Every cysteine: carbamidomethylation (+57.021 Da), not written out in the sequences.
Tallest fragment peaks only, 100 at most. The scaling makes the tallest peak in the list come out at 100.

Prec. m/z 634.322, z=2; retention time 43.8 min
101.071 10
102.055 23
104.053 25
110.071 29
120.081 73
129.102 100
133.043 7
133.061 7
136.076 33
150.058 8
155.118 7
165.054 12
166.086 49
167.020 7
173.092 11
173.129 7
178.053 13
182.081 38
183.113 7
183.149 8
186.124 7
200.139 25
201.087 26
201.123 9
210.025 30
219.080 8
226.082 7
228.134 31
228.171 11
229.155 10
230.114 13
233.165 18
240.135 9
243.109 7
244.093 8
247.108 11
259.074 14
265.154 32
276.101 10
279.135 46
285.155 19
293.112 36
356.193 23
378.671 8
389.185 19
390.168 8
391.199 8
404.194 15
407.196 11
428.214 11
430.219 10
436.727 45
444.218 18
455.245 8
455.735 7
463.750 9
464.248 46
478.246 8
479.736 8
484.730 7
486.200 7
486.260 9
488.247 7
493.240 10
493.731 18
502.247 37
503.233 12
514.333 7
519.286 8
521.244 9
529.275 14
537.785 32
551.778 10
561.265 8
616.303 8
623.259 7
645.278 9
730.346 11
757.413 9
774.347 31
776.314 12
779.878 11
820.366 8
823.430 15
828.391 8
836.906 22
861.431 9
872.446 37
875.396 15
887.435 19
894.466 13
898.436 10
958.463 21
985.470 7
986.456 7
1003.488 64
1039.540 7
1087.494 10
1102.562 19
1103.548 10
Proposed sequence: KVKGTNEDMVF
Certainty: confident, 99%
Elemental formula: C55H90N14O18S
Theoretical neutral mass: 1266.6278 Da
Bonds covered: 6 of 10
Taxon: Homo sapiens
Observed mass: 1266.629 Da
Order taken from the database: K1-V2, K3-T5, N6-E7
Annotation:
102.055	imm(E)
104.053	imm(M)
120.081	imm(F)
166.086	y1
228.171	b2
265.154	y2
428.214	b8-NH3^2
436.727	b8^2
493.240	b9-H2O^2
493.731	b9-NH3^2
502.247	b9^2
514.333	b5
551.778	b10^2
561.265	y10-H2O^2
757.413	b7
872.446	b8
985.470	b9-H2O
986.456	b9-NH3
1003.488	b9
1102.562	b10

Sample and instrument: Sample source (organism): Homo sapiens. Sample details: material: prefrontal cortex, sarkosyl-insoluble filament extract; clinical group: FTLD-TDP type C; extract: sarkosyl-insoluble, chymotrypsin digest; fraction: 1. The digest was prepared with chymotrypsin. Mass spectrometer Q Exactive Plus, fragmentation HCD.